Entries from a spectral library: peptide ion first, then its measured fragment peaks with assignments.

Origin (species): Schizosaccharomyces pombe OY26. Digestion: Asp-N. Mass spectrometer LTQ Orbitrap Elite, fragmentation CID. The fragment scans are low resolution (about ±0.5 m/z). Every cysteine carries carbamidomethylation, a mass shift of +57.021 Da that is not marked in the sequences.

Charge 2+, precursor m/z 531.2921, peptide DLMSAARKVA
201.03 / 491 [a2]
229.01 / 289 [b2]
315.11 / 107
351.73 / 96 [y7^2]
360.07 / 90 [b3]
373.09 / 144
408.43 / 132
417.23 / 603 [y8^2]
418.01 / 64
420.63 / 65
427.16 / 92
429.25 / 118
438.71 / 73
453.92 / 193
455.69 / 132
459.40 / 91
465.07 / 141
469.16 / 79
472.82 / 424
473.82 / 690 [y9^2]
475.20 / 71
477.90 / 452
482.19 / 241
484.94 / 68
486.93 / 1000 [b9^2]
491.15 / 117
492.21 / 83
493.49 / 81
494.96 / 144
496.04 / 219
502.38 / 131
504.97 / 78
544.31 / 307 [y5]
545.55 / 85
567.10 / 77
575.69 / 74
578.70 / 100
584.03 / 109
589.10 / 99
590.15 / 128
591.65 / 80
595.34 / 226
596.47 / 123
602.90 / 87
603.85 / 73
608.76 / 94
611.75 / 124
613.36 / 253
614.27 / 138
615.41 / 329 [y6]
616.50 / 123 [y6 M+1]
618.48 / 681
645.40 / 125
646.40 / 70
650.81 / 170
672.84 / 65
702.39 / 806 [y7]
703.38 / 312 [y7 M+1]
744.45 / 108
745.34 / 120 [b7]
833.41 / 272 [y8]
834.46 / 115 [y8 M+1]
873.39 / 225 [b8]
874.39 / 65 [b8 M+1]
Chance of being right: 99%

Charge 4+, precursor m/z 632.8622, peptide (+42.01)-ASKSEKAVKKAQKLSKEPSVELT
470.29 / 45
486.72 / 33
514.33 / 93
519.10 / 28
531.13 / 32
538.46 / 35
543.14 / 75
549.75 / 29
550.70 / 37
564.26 / 44
567.84 / 48
570.36 / 48
571.04 / 49
573.98 / 44
575.19 / 297
576.37 / 45
579.28 / 28
580.34 / 37
586.04 / 51
587.78 / 36
589.01 / 51
591.82 / 105
594.16 / 34
594.79 / 29
596.46 / 298
598.96 / 202
600.47 / 62
603.38 / 1000
606.10 / 31
608.03 / 31
666.77 / 29
673.50 / 32
684.24 / 35
690.61 / 47
693.84 / 35
696.95 / 32
705.42 / 38
710.81 / 29
714.23 / 54
715.69 / 106 [y13^2]
717.64 / 37
720.17 / 30
722.13 / 34
723.58 / 279
726.89 / 43
727.71 / 40
728.49 / 39
733.72 / 30
742.59 / 35
753.50 / 29
754.65 / 50
757.32 / 32
759.16 / 62
760.23 / 107
760.98 / 116
765.03 / 40
765.95 / 173
766.60 / 851 [b21^3]
771.39 / 54
795.04 / 75
798.42 / 87
804.19 / 537 [b22^3]
805.28 / 44
809.94 / 29
Chance of being right: 85%
Alternatives: ERSNLKRLHIVGRRNIFSVSF (confidence 5%)

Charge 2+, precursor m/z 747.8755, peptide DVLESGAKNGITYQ
310.09 / 327 [y2]
311.05 / 70
328.23 / 108 [b3]
330.26 / 61
411.18 / 447 [y3]
412.25 / 87 [y3 M+1]
457.18 / 131 [b4]
524.36 / 58 [y4]
544.43 / 76 [b5]
575.58 / 88
583.18 / 54 [b6-H2O]
584.52 / 183 [y11^2 or b12-H2O^2]
593.27 / 85 [b12^2]
601.33 / 62 [b6]
609.43 / 122
625.18 / 56
628.34 / 59
632.10 / 183
641.12 / 214 [y12^2]
652.02 / 138
654.27 / 78 [b7-H2O]
657.23 / 181
666.01 / 302
672.32 / 203 [b7]
673.27 / 59 [b7 M+1]
675.20 / 135
695.28 / 240 [y6]
701.60 / 116
711.27 / 66
713.20 / 90
800.40 / 120 [b8]
806.40 / 76 [y7-NH3]
823.38 / 342 [y7]
824.40 / 78 [y7 M+1]
834.08 / 62
843.78 / 56
844.87 / 76
868.34 / 55
872.52 / 75
875.29 / 75
876.96 / 364
894.32 / 144 [y8]
914.47 / 116 [b9]
915.63 / 70 [b9 M+1]
934.48 / 76 [y9-NH3]
951.46 / 276 [y9]
952.45 / 79 [y9 M+1]
971.41 / 66 [b10]
972.47 / 80
1021.41 / 63 [y10-NH3]
1038.51 / 400 [y10]
1039.48 / 160 [y10 M+1]
1066.43 / 76 [b11-H2O]
1067.58 / 91 [b11-NH3]
1084.51 / 1000 [b11]
1085.54 / 447 [b11 M+1]
1150.65 / 83
1167.55 / 300 [y11]
1168.48 / 228 [y11 M+1]
1185.61 / 585 [b12]
1186.54 / 211 [b12 M+1]
1331.55 / 55 [b13-NH3]
1348.64 / 393 [b13]
1349.60 / 214 [b13 M+1]
Chance of being right: 99%

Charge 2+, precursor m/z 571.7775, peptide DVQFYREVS
187.11 / 72
215.08 / 63 [b2]
343.11 / 148 [b3]
398.24 / 85
403.54 / 60
447.31 / 89
455.82 / 216
457.54 / 117
464.75 / 204 [y7^2]
469.73 / 300 [b7^2]
490.25 / 248 [y4 or b4]
496.58 / 104
505.27 / 1000 [y8-H2O^2]
506.14 / 62
510.39 / 193
514.61 / 183
519.28 / 915 [b8^2]
520.27 / 100
525.06 / 76
528.26 / 121
530.88 / 118
533.16 / 140
534.01 / 73
535.57 / 343
538.43 / 126
541.06 / 121
542.20 / 61
544.98 / 63
597.69 / 60
599.98 / 85
604.85 / 63
622.72 / 69
635.38 / 84 [y5-H2O or b5-H2O]
636.31 / 65
638.85 / 70
642.22 / 178
643.25 / 61
644.61 / 73
645.70 / 95
652.77 / 95
653.38 / 226 [y5]
657.95 / 89
659.10 / 74
661.04 / 94
670.93 / 179
675.47 / 173
677.24 / 60
678.74 / 60
681.50 / 225
684.51 / 76
685.64 / 224
690.74 / 66
695.38 / 74
711.52 / 95
712.24 / 79
717.97 / 278
723.05 / 81
769.61 / 74
800.43 / 215 [y6]
801.38 / 80 [y6 M+1]
809.40 / 78 [b6]
928.60 / 96 [y7]
938.48 / 576 [b7]
1037.50 / 117 [b8]
Chance of being right: 99%

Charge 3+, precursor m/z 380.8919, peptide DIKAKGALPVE
129.95 / 30 [y1-H2O]
147.97 / 112 [y1]
201.06 / 36 [a2]
229.07 / 26
266.99 / 17
274.98 / 10
283.03 / 15
289.16 / 12
290.98 / 19
293.04 / 11
295.00 / 10
298.91 / 30
300.98 / 20
306.93 / 14
309.00 / 17
316.99 / 21
319.06 / 54
321.00 / 28
322.71 / 30
325.06 / 11
332.92 / 14
334.07 / 13
335.14 / 51
336.16 / 15
337.04 / 35
339.08 / 16
339.93 / 10
342.11 / 11
343.18 / 22
344.14 / 20
345.04 / 83
346.04 / 16
347.07 / 29
349.18 / 14
351.13 / 11
352.21 / 26
353.12 / 31
363.22 / 10
383.61 / 44
399.32 / 43 [b8^2]
414.39 / 11
428.72 / 14
431.68 / 11
434.46 / 11
440.03 / 14
447.90 / 106 [b9^2 or y9-H2O^2]
455.61 / 26
457.29 / 16
465.46 / 10
470.25 / 12
483.46 / 31
488.56 / 32
496.30 / 11
497.51 / 1000 [b10^2]
498.64 / 11
526.86 / 28
765.47 / 48
766.63 / 18
Chance of being right: 99%

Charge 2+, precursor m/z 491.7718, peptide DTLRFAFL
189.18 / 34 [a2]
191.01 / 19
198.99 / 11
216.99 / 47 [b2]
219.02 / 43
233.24 / 20
279.11 / 604 [y2]
279.97 / 31
284.22 / 11
312.07 / 82 [b3-H2O]
321.11 / 18
343.69 / 12
350.28 / 20
352.65 / 62 [b6^2]
366.08 / 29
371.21 / 36
376.09 / 14
386.65 / 15
403.41 / 73
409.37 / 11
412.22 / 168
417.18 / 207 [b7-H2O^2]
418.13 / 11
425.15 / 18
426.21 / 503 [b7^2]
426.89 / 17
434.12 / 15
451.25 / 21
455.31 / 12
458.31 / 27 [a4]
460.02 / 120
463.22 / 13
464.32 / 15
497.26 / 27 [y4]
589.28 / 21
633.32 / 117 [b5]
634.31 / 13 [b5 M+1]
637.24 / 15
653.34 / 182 [y5]
654.37 / 25 [y5 M+1]
686.29 / 50 [b6-H2O]
704.31 / 1000 [b6]
705.30 / 103 [b6 M+1]
738.41 / 11
746.58 / 19
750.32 / 13
766.39 / 191 [y6]
767.35 / 27 [y6 M+1]
833.30 / 82 [b7-H2O]
834.29 / 14
851.39 / 877 [b7]
852.36 / 149 [b7 M+1]
Chance of being right: 99%